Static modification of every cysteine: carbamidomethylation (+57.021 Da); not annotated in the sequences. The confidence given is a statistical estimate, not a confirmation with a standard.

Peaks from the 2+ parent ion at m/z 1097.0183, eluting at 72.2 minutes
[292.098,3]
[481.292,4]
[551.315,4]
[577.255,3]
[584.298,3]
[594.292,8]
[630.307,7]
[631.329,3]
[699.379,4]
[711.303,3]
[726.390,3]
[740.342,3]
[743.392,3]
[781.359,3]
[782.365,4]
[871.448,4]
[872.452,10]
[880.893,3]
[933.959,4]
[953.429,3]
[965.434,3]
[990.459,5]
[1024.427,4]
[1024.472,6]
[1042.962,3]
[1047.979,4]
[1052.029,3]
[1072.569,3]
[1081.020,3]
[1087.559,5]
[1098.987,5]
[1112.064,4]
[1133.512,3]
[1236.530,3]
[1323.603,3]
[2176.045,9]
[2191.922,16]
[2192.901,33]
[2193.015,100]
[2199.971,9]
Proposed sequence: VNDSTILGASGDYADYQYLK
Conf.: 90%
Mods: none; Monoisotopic mass: 2192.0273 Da; Error: -2.4 ppm; Intensity explained: 41%; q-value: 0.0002; Neutral mass: 2192.022 Da; Residues whose order the peaks leave open: V1-N2, D3-I6, G8-A9, S10-Y16, Q17-K20
Fragment assignments:
[292.098,3] [?]
[481.292,4] [?]
[551.315,4] [y4]
[577.255,3] [?]
[584.298,3] [?]
[594.292,8] [?]
[630.307,7] [b6]
[631.329,3] [?]
[699.379,4] [?]
[711.303,3] [?]
[726.390,3] [?]
[740.342,3] [?]
[743.392,3] [b7]
[781.359,3] [?]
[782.365,4] [y14^2+]
[871.448,4] [b9]
[872.452,10] [?]
[880.893,3] [?]
[933.959,4] [?]
[953.429,3] [?]
[965.434,3] [?]
[990.459,5] [y18^2+]
[1024.427,4] [?]
[1024.472,6] [?]
[1042.962,3] [?]
[1047.979,4] [?]
[1052.029,3] [?]
[1072.569,3] [?]
[1081.020,3] [?]
[1087.559,5] [?]
[1098.987,5] [?]
[1112.064,4] [?]
[1133.512,3] [?]
[1236.530,3] [?]
[1323.603,3] [?]
[2176.045,9] [?]
[2191.922,16] [?]
[2192.901,33] [?]
[2193.015,100] [prec]
[2199.971,9] [?]

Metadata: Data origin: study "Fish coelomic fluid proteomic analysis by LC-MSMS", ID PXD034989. The peptides come from proteins digested with trypsin. The peptides were measured on timsTOF Pro.